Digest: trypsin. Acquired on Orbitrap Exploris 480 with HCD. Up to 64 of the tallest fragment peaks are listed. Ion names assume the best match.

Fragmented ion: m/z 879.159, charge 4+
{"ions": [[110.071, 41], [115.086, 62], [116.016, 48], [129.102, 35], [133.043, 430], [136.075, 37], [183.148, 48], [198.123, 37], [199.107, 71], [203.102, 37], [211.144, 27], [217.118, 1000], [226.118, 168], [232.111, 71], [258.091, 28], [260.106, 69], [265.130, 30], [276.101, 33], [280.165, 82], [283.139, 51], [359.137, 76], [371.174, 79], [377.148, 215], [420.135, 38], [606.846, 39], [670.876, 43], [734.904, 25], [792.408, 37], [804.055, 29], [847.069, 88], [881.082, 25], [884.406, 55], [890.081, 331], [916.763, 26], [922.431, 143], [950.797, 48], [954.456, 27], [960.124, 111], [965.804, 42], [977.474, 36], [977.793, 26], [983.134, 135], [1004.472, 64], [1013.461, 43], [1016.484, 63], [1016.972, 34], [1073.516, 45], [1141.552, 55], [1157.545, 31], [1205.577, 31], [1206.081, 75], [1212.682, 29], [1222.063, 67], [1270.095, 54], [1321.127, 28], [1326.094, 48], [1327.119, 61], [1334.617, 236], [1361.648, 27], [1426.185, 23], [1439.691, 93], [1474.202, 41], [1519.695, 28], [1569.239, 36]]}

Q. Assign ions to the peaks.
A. 217.12 -> y2 +PT, 377.15 -> y3 +C[Carbamidomethyl], 226.12 -> b2 +PQ, 283.14 -> b3 +G, 792.41 -> b7, 1212.68 -> b11, 606.85 -> b11++, 670.88 -> b12++ +Q, 734.90 -> b13++ +Q, 1016.48 -> b17++, 1141.55 -> b19++ +LH, 1205.58 -> b20++ +Q, 804.06 -> b20+++, 1270.10 -> b21++ +E, 847.07 -> b21+++, 1334.62 -> b22++ +E, 890.08 -> b22+++, 922.43 -> b23+++ +P, 1439.69 -> b24++ +L, 960.12 -> b24+++, 1519.70 -> b25++ +C[Carbamidomethyl], 1013.46 -> b25+++, 1569.24 -> b26++ +V, 199.11 -> y2-H2O, 359.14 -> y3-H2O, 265.13 -> b3-H2O, 1326.09 -> b22-NH3++, 198.12 -> a2, 183.15 -> internal PL-CO, 211.14 -> internal PL, 232.11 -> internal C[Carbamidomethyl]V-CO, 258.09 -> internal C[Carbamidomethyl]P, 260.11 -> internal C[Carbamidomethyl]V, 371.17 -> internal PLC[Carbamidomethyl], 420.14 -> internal C[Carbamidomethyl]VC[Carbamidomethyl], 110.07 -> H immonium, 133.04 -> C(cam) immonium, 1206.08 -> b20++ M+1

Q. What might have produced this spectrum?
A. PQGPQQRPPLLQQC[Carbamidomethyl]C[Carbamidomethyl]NELHQEEPLC[Carbamidomethyl]VC[Carbamidomethyl]PT 99%

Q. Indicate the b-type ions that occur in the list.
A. b2, b3, b7, b11, b12, b13, b17, b19, b20, b21, b22, b23, b24, b25 and b26.